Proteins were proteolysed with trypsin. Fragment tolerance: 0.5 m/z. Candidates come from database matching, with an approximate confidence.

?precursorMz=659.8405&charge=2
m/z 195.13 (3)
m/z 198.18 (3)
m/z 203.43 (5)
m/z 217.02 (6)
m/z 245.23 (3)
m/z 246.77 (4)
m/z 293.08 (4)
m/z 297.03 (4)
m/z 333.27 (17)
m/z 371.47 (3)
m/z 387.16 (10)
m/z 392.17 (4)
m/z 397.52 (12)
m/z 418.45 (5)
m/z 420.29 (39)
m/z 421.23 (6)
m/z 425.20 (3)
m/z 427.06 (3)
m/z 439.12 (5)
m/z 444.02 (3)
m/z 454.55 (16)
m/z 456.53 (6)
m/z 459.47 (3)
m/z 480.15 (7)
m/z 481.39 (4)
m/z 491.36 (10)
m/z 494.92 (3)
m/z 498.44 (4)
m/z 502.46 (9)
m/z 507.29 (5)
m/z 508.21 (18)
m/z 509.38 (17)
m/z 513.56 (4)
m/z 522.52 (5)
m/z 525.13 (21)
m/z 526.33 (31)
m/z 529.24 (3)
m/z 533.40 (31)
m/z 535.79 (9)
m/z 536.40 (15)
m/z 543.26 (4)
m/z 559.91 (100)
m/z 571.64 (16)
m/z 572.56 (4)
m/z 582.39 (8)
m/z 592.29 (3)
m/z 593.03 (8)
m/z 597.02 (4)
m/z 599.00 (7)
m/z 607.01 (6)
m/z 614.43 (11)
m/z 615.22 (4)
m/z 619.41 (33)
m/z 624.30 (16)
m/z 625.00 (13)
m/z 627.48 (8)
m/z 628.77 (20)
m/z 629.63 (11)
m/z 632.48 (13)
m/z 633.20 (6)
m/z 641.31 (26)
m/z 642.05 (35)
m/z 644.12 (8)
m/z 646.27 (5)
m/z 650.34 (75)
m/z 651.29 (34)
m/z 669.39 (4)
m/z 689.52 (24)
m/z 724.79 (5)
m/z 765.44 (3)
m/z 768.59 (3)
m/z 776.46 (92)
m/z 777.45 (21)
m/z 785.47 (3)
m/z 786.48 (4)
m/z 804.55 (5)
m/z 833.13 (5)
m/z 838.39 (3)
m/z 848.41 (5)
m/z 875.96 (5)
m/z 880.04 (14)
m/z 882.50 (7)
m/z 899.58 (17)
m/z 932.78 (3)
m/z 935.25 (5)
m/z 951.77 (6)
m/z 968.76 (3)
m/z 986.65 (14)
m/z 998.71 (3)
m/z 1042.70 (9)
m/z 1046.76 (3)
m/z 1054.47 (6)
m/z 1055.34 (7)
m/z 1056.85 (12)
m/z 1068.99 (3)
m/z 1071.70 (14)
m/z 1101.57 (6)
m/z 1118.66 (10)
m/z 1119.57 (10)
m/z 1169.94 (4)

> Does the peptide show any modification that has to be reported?
No, none.

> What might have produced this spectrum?
ASGGNGVSGVLSSAR
Confidence in the match: 99%
Close rivals: none found

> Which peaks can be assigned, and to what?
b3-H2O at 198.18, a4 at 245.23, y3 at 333.27, b5 at 387.16, y4 at 420.29, y4 iso1 at 421.23, b7-NH3 at 526.33, y5 at 533.40, b7 at 543.26, y6-H2O at 614.43, y6 at 632.48, precursor-H2O^2+ at 650.34, b9-H2O at 669.39, y7 at 689.52, y8 at 776.46, y8 iso1 at 777.45, b10 at 786.48, b11-NH3 at 882.50, b11 at 899.58, b12 at 986.65

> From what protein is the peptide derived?
coproporphyrinogen oxidase (M408DRAFT_24274, A0A0C2XFQ6), residues 767 to 781.

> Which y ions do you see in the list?
y3, y4, y5, y6, y7 and y8.

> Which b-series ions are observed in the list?
b5, b7, b10, b11 and b12.

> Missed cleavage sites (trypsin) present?
None.